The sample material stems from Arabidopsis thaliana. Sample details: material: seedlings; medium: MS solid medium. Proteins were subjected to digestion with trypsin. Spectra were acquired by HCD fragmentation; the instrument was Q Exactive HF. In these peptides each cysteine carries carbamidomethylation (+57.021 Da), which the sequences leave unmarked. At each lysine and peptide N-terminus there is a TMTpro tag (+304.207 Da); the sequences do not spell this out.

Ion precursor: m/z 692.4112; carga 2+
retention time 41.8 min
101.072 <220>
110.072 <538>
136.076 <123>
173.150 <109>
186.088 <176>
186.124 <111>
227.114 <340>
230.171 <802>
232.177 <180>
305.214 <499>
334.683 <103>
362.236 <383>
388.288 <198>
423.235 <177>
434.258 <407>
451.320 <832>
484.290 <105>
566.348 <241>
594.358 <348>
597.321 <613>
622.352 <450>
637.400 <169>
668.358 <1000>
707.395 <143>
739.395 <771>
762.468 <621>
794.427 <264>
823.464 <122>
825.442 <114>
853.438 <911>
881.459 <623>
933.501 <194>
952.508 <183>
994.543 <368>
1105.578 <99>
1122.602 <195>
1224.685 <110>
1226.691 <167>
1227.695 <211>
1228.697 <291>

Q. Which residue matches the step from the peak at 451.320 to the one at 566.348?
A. Difference 115.028, in line with aspartate (D) (residue mass 115.027).

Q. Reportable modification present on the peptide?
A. None to report.

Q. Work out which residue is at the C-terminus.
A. That is lysine (K).

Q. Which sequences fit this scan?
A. GPYPVDK
Chance of being right: 98%

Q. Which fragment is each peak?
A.
  136.076 imm Y
  305.214 whole tag
  362.236 b1
  451.320 y1
  566.348 y2
  594.358 a3
  622.352 b3
  762.468 y4
  933.501 b6

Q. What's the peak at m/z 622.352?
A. The m/z 622.352 peak is b3, meaning the first 3 residues (GPY), charge 1+.

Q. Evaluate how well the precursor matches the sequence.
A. Using the theoretical m/z of 692.4100, one obtains an error of +1.7 ppm.